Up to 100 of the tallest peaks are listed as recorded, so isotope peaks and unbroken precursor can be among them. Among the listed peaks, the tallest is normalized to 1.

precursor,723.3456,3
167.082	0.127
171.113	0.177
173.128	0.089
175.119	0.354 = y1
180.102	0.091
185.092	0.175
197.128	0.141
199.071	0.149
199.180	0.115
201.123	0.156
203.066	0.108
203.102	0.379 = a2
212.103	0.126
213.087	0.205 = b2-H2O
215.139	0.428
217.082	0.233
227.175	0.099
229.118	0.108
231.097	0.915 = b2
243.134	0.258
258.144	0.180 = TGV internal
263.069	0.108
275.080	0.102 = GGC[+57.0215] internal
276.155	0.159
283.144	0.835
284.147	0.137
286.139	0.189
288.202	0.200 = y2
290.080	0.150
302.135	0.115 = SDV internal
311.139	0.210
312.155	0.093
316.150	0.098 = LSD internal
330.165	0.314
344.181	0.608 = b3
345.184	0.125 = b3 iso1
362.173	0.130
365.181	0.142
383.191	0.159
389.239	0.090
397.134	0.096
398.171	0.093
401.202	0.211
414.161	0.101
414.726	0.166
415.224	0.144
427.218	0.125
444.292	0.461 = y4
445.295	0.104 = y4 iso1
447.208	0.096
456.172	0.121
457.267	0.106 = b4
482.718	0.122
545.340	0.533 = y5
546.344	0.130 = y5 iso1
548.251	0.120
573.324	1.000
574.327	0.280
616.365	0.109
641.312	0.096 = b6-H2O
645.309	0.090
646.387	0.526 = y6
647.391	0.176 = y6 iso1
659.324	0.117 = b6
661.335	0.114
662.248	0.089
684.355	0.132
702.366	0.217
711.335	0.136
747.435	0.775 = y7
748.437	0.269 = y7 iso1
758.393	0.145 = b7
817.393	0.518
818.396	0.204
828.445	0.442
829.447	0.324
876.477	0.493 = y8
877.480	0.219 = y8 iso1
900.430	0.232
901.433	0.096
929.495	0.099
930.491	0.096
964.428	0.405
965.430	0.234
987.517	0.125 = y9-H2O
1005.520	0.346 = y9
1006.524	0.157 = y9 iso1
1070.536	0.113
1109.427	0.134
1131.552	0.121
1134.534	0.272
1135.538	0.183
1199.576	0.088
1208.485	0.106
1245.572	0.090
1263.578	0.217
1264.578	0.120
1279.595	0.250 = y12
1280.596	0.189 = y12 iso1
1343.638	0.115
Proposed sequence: TELLSDVMGGC[+57.0215]EETTTGVIR
Confidence: very high
Modified residues: carbamidomethylation on C11
Elemental formula: C88H150N24O35S2
Theoretical neutral mass: 2167.0137 Da
Precursor error: +0.6 ppm
Matched intensity: 39%
Bonds covered: 14 of 19
Protein: Adenosylhomocysteinase (ahcY, A3DEQ3)
Protein positions: 137-156
Neutral mass: 2167.015 Da

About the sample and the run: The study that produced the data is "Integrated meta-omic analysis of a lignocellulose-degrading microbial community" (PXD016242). The sample: organism: SEM1b microbial consortium (Ruminiclostridium thermocellum, Coprothermobacter proteolyticus, Methanothermobacter thermautotrophicus and others); material: cells from culture; medium: spruce cellulose medium; time: 13 h. Protease used: trypsin. The measurements used Q Exactive as the mass spectrometer and HCD for fragmentation.